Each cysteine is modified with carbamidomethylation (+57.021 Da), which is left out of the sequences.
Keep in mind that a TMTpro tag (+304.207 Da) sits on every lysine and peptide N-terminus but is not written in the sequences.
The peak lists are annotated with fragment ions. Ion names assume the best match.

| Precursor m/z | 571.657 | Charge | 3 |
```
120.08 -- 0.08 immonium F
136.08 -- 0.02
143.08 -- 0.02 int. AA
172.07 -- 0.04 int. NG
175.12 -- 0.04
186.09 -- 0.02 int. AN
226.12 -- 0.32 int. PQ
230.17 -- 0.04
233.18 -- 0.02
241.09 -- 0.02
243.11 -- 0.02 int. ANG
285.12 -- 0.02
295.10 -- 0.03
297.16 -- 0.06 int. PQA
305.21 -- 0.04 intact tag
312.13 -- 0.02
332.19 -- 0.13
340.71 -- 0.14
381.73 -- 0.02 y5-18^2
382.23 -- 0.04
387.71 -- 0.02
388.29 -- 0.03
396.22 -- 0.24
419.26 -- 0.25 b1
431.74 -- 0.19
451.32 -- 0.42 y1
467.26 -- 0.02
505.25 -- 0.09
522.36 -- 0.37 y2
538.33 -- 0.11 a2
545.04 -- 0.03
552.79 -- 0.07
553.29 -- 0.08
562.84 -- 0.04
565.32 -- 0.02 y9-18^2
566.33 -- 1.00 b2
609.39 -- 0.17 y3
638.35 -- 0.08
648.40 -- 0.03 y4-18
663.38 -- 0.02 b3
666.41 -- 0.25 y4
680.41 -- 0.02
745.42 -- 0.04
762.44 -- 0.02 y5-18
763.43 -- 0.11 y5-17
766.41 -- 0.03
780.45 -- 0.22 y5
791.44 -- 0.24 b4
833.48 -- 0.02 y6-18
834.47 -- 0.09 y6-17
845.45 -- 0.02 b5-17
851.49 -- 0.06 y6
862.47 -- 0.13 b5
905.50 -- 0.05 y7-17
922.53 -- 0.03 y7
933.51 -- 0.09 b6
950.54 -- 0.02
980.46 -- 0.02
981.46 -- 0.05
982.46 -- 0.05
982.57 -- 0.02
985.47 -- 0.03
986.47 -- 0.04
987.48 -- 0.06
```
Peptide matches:
1. NFPQAANGSAK (99%)
Modified residues: only the fixed ones | Elemental formula: C63[13C]14H123N17[15N]4O22 | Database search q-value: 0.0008 | Protein match: Acyl-protein thioesterase 2 (Lypla2, Q9WTL7) | Position in protein: 154-164 | Neutral mass: 1711.949 Da | Stretches of unproven order: none

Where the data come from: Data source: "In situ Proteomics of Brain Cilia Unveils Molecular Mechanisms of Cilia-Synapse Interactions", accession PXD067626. The sample comes from Mus musculus. Digestion was done with trypsin. Note that fragmentation was by HCD.